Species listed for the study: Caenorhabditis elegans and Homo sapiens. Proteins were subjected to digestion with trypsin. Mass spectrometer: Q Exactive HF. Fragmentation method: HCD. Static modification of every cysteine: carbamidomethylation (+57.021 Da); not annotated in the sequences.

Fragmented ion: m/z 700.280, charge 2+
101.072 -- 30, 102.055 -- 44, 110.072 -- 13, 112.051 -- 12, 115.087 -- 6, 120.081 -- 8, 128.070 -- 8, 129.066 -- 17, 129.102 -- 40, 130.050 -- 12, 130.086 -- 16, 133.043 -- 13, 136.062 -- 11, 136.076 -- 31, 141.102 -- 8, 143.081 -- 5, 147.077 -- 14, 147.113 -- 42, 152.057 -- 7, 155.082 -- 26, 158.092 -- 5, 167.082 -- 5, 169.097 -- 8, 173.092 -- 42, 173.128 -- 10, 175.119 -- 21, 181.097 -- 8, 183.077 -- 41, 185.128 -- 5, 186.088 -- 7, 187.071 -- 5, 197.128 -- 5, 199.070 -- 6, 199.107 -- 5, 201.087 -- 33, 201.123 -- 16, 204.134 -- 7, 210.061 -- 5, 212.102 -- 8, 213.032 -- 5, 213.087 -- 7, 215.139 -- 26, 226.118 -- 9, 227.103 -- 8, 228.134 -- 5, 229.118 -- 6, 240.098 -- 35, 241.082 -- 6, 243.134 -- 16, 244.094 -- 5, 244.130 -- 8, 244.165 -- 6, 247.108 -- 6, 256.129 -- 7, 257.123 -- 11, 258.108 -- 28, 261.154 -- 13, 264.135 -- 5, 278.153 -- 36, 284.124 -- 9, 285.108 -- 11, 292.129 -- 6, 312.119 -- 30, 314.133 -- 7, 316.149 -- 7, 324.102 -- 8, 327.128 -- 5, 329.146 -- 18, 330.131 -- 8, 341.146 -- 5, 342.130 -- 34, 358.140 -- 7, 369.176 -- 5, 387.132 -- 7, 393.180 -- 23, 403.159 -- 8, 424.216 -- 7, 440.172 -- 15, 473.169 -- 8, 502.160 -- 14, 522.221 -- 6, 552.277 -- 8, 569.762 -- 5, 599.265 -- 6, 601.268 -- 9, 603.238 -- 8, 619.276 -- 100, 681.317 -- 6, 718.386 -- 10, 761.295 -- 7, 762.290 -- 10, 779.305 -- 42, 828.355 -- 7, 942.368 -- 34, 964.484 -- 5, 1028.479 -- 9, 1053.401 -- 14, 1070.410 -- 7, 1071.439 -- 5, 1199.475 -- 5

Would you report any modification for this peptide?
Nope.

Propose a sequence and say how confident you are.
EAEQYCPEDMK
Reliability: 0.99

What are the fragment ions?
147.113 -> y_1; 278.153 -> y_2; 393.180 -> y_3; 522.221 -> y_4; 619.276 -> y_5; 779.305 -> y_6; 942.368 -> y_7; 1199.475 -> y_9; 201.087 -> b_2; 330.131 -> b_3; 129.102 -> y_1-18; 130.086 -> y_1-17; 601.268 -> y_5-18; 761.295 -> y_6-18; 1053.401 -> y_8-17; 183.077 -> b_2-18; 312.119 -> b_3-18; 440.172 -> b_4-18; 603.238 -> b_5-18; 102.055 -> a_1; 173.092 -> a_2; 199.107 -> int. PE-28; 227.103 -> int. PE; 240.098 -> int. EQ-18; 258.108 -> int. EQ; 264.135 -> int. QY-28; 292.129 -> int. QY; 324.102 -> int. YC; 329.146 -> int. AEQ; 342.130 -> int. PED; 387.132 -> int. CPE; 473.169 -> int. PEDM; 502.160 -> int. CPED; 101.072 -> Q immonium; 133.043 -> C(cam) immonium; 136.076 -> Y immonium

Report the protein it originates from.
Golgi apparatus protein 1 homolog (F14E5.2, Q19459, Caenorhabditis elegans), residues 900 to 910.

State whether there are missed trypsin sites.
No.

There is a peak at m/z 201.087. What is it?
mz=201.087; ion=b_2; description=the first 2 residues (EA), charge 1+